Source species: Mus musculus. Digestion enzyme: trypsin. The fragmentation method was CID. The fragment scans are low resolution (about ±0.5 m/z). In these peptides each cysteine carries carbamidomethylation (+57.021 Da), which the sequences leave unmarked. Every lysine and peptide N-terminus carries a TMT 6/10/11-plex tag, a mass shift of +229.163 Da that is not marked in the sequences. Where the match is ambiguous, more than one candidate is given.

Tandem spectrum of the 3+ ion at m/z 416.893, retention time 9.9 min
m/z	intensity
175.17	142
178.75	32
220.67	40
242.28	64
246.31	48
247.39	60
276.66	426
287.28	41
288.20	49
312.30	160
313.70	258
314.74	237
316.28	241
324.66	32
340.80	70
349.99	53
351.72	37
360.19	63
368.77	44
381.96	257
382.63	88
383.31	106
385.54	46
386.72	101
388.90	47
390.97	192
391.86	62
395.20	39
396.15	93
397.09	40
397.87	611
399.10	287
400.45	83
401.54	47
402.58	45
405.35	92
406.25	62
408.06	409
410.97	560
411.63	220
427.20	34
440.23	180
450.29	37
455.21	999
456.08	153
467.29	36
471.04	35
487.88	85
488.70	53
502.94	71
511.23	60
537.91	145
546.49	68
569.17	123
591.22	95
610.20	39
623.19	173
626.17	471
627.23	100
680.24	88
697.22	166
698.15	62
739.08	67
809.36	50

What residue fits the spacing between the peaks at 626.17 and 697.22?
The gap is 71.05, which matches alanine (A), residue mass 71.04.

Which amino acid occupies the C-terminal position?
It is arginine (R).

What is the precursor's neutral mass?
1247.657 Da, found by subtracting 1.00728 from the m/z and multiplying the difference by 3.

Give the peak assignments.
[(175.17, "y(1)"), (440.23, "y(3)"), (569.17, "y(4)"), (626.17, "y(5)"), (313.70, "y(5)(2+)"), (697.22, "y(6)"), (397.87, "y(7)(2+)"), (287.28, "b(1)"), (455.21, "b(3)"), (276.66, "b(4)(2+)"), (623.19, "b(5)"), (680.24, "b(6)"), (809.36, "b(7)"), (405.35, "b(7)(2+)"), (537.91, "b(9)(2+)"), (396.15, "b(7)-18(2+)"), (427.20, "a(3)"), (312.30, "b(5)(2+) or y(2)"), (410.97, "parent-18(3+)"), (456.08, "b(3) iso1"), (627.23, "y(5) iso1"), (698.15, "y(6) iso1")]

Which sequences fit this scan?
1) GPAPAGEQHR | secure, 99%

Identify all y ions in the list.
y1, y3, y4, y5, y6 and y7.

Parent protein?
Nucleolar protein 6 (Nol6, Q8R5K4), residues 13 to 22.